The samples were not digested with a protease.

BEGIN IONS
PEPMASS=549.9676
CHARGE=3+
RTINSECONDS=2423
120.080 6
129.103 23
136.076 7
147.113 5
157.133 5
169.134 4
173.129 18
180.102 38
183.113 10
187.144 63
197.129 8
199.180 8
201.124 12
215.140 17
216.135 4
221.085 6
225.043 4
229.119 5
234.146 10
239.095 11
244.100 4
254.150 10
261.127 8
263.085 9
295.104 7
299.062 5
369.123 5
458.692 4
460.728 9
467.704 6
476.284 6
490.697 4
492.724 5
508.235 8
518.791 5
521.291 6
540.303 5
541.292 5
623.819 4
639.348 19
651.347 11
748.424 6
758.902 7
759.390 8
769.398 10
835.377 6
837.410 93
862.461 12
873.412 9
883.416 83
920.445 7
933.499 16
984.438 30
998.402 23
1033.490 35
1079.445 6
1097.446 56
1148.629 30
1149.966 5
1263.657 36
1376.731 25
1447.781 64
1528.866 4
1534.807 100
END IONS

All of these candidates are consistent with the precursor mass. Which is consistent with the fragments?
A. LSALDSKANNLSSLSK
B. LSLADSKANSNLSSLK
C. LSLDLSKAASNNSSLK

A. Count of matched b and y ions: 13 for A, 10 for B and 5 for C.

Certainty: very high
Ions assigned: 147.11 y1; 234.15 y2; 521.29 y5; 748.42 y7; 862.46 y8; 933.50 y9; 1148.63 y11; 1263.66 y12; 1376.73 y13; 1447.78 y14; 1534.81 y15; 201.12 b2; 651.35 b13 2+; 129.10 y1-H2O; 216.14 y2-H2O; 623.82 y12-NH3 2+; 758.90 y15-H2O 2+; 759.39 y15-NH3 2+; 183.11 b2-H2O; 254.15 b3-H2O; 769.40 b8-NH3; 173.13 a2